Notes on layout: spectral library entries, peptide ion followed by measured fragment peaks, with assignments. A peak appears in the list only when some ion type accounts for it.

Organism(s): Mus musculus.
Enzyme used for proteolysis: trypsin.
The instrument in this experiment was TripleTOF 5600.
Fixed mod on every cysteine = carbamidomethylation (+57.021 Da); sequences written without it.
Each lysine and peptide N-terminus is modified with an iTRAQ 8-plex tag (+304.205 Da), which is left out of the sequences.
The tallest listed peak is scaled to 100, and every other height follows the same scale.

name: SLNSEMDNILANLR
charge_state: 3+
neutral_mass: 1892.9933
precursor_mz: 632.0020
peakList:
- [102.056, 9, "imm(E)"]
- [104.053, 10, "imm(M)"]
- [175.118, 26, "y1"]
- [288.204, 7, "y2"]
- [299.170, 9, "internal LAN"]
- [305.214, 11, "tag ion"]
- [361.118, 7, "internal MDN"]
- [385.216, 10, "y3-17"]
- [392.241, 40, "b1"]
- [402.253, 10, "y3"]
- [473.285, 36, "y4"]
- [477.332, 9, "a2"]
- [487.317, 11, "b2-18"]
- [505.319, 32, "b2"]
- [569.351, 7, "y5-17"]
- [586.366, 100, "y5"]
- [619.373, 39, "b3"]
- [678.406, 8, "a4"]
- [688.379, 24, "b4-18"]
- [699.443, 18, "y6"]
- [706.406, 13, "b4"]
- [817.427, 9, "b5-18"]
- [835.448, 51, "b5"]
- [911.502, 10, "y8-17"]
- [928.518, 29, "y8"]
- [966.481, 9, "b6"]
- [1042.526, 16, "y9-17"]
- [1059.553, 15, "y9"]
- [1081.519, 11, "b7"]
- [1589.748, 8, "b12-17"]
P(correct): 0.99